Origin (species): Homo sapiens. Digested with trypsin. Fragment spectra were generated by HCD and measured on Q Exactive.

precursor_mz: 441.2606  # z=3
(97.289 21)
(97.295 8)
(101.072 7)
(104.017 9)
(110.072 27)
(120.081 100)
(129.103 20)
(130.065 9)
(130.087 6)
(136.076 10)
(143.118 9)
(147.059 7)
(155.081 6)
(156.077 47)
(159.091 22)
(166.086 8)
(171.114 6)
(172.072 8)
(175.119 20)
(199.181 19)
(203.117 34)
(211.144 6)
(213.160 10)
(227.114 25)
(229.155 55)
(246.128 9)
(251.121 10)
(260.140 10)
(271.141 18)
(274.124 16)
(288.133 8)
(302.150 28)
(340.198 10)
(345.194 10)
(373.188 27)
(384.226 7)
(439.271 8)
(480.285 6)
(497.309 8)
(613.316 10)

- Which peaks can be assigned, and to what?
  110.072,imm. H
156.077,y1
199.181,a2
227.114,y2
271.141,internal GNV
340.198,y3
373.188,internal VC(+71.04)V
384.226,internal LGNV
439.271,y4
480.285,b5-NH3
497.309,b5
613.316,y5

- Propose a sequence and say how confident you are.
  - LLGNVLVC(+71.04)VLAH 99%

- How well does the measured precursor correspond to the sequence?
  The theoretical m/z is 441.2602, which gives an error of +0.9 ppm.

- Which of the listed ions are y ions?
  y1, y2, y3, y4 and y5.